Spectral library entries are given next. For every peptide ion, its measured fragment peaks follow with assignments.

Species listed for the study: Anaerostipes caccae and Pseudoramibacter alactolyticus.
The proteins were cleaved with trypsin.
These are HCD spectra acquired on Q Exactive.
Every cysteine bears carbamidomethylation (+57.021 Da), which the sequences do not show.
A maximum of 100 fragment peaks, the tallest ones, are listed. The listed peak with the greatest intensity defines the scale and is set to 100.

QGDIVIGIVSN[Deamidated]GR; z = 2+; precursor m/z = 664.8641
101.07 24 a1
102.06 8
104.05 7
110.07 15
120.08 24
129.07 5
129.10 40
130.09 5
136.08 12
143.12 6 IG-CO internal
147.11 13
155.08 15
157.13 9
158.09 10 a2
171.11 5 IG internal
173.09 8
175.12 23 y1
183.15 6
185.09 6
185.16 58 IV-CO internal
186.09 6 b2
186.12 6
200.10 9
201.12 19
204.14 11
213.16 39 IV internal
215.14 8
226.12 6
228.13 7
232.14 79 y2
242.15 8
243.13 8
244.13 8
249.09 7
256.09 8
256.17 10
260.20 7
266.13 7
277.09 6
283.10 22 b3-H2O
284.09 12 b3-NH3
284.12 9
284.20 11 IGI internal
286.14 6 GDI internal
301.12 36 b3
301.15 6
311.14 10
315.15 5
329.16 8 y3-H2O
347.17 13 y3
364.16 9
368.19 7
369.18 38
385.21 8 GDIV internal
386.20 10 a4
396.19 6 b4-H2O
397.17 27 b4-NH3
414.20 17 b4
415.22 8
419.71 6
428.21 8
434.20 7 y4
467.26 5
468.24 14
477.25 7
485.27 8 a5
495.25 11 b5-H2O
496.24 20 b5-NH3
513.27 14 b5
533.27 20 y5
576.30 6
611.80 12
614.82 18
615.33 19
646.35 11 y6
655.86 22 precursor-H2O²⁺
671.36 10
671.87 14
703.37 100 y7
737.39 8
737.88 7
738.87 5
744.35 6
746.35 7
800.92 6
801.41 13
805.38 11
816.46 79 y8
857.94 9
858.43 20
915.53 39 y9
916.52 15
927.94 5
928.45 9
999.55 8
1028.61 10 y10
1060.48 6
1135.52 7
1148.54 7
1200.64 6
P(correct): 0.99

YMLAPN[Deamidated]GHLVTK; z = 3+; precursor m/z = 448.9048
97.07 2
104.05 7 immonium M
107.05 2
110.07 14 immonium H
116.07 9 y2-NH3²⁺
117.07 4
119.05 5
119.08 7
120.08 5
122.84 2
129.10 24 y1-H2O
130.09 12 y1-NH3
133.06 3
136.08 100 immonium Y
141.10 6 AP-CO internal
143.12 8
147.04 4
147.11 17 y1
147.92 2
151.07 2
157.13 15 LA-CO internal
159.09 3
164.07 3
169.09 4
169.10 4 AP internal
172.12 2
174.09 10
175.12 5
177.07 3
185.13 7 LA internal
186.12 2
195.09 2 GH internal
201.12 4 VT internal
204.14 2
213.09 6 PN[Deamidated] internal
217.14 20 ML-CO internal
219.11 94
230.15 2 y2-H2O
245.13 11 ML internal
248.16 14 y2
249.16 8
264.75 2
267.12 62 a2
295.11 18 b2
310.11 4 N[Deamidated]GH internal
316.17 4 MLA internal
327.70 4 y6²⁺
347.23 4 y3
363.02 3
371.24 7
385.21 5 y7²⁺
390.21 2
395.21 3
407.17 6 PN[Deamidated]GH internal
407.24 2 GHLV internal
423.20 4 N[Deamidated]GHL internal
424.74 9 y8-H2O²⁺
433.24 2
433.74 60 y8²⁺
460.31 5 y4
469.26 6 y9²⁺
474.25 2
492.25 5
502.24 3
520.25 13 PN[Deamidated]GHL internal
522.27 8
591.32 3 y11²⁺
601.30 3
619.32 17 PN[Deamidated]GHLV internal
623.32 3
654.39 12 y6
655.36 3
702.36 4
706.39 3
720.36 5
723.41 2
738.68 3
751.41 5 y7-H2O
769.42 30 y7
848.46 4 y8-H2O
866.47 23 y8
984.78 2
P(correct): 0.99